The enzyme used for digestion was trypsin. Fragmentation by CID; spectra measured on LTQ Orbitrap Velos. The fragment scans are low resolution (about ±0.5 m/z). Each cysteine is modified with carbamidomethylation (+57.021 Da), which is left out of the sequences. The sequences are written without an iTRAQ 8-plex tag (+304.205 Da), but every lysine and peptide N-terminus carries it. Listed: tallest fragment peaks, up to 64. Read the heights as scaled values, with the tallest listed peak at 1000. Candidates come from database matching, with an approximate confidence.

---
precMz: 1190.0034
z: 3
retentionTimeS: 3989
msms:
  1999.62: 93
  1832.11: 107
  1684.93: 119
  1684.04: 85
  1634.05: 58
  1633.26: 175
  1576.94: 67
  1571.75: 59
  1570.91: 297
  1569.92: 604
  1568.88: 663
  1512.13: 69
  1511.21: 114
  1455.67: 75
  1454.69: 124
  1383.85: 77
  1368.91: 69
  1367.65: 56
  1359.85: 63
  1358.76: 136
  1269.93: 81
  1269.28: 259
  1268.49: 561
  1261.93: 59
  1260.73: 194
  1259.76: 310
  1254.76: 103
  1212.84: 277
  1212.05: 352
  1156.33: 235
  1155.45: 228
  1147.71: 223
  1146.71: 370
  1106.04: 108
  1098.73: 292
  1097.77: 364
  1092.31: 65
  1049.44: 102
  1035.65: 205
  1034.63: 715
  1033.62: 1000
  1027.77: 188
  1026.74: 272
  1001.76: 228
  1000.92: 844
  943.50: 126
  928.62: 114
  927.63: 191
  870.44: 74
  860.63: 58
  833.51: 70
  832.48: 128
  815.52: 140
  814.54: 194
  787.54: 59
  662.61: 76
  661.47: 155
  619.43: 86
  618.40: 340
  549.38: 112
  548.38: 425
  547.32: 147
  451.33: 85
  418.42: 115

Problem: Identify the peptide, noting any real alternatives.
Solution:
1. LEAPVLVAAPHSTFFDPIVLLPCDLPK (confident)

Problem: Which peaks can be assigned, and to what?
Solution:
- 418.42: b1
- 451.33: y1
- 547.32: b2
- 548.38: y2
- 549.38: y2 iso1
- 618.40: b3
- 619.43: b3 iso1
- 661.47: y3
- 662.61: y3 iso1
- 814.54: b5
- 860.63: b14-H2O++
- 927.63: b6
- 928.62: b6 iso1
- 943.50: b15++
- 1000.92: b16++
- 1026.74: b7
- 1027.77: b7 iso1
- 1033.62: y6
- 1034.63: y6 iso1
- 1049.44: b17++
- 1097.77: b8
- 1098.73: b8 iso1
- 1106.04: b18++
- 1146.71: y7
- 1147.71: y7 iso1
- 1155.45: b19++
- 1212.05: b20++
- 1259.76: y8
- 1260.73: y8 iso1
- 1268.49: b21++
- 1358.76: y9
- 1359.85: y9 iso1
- 1368.91: y22-H2O++
- 1454.69: b24++
- 1511.21: b25++ or y25++
- 1568.88: y11
- 1569.92: y11 iso1
- 1684.04: y12

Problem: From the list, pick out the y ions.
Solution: y1, y2, y3, y6, y7, y8, y9, y11 and y12.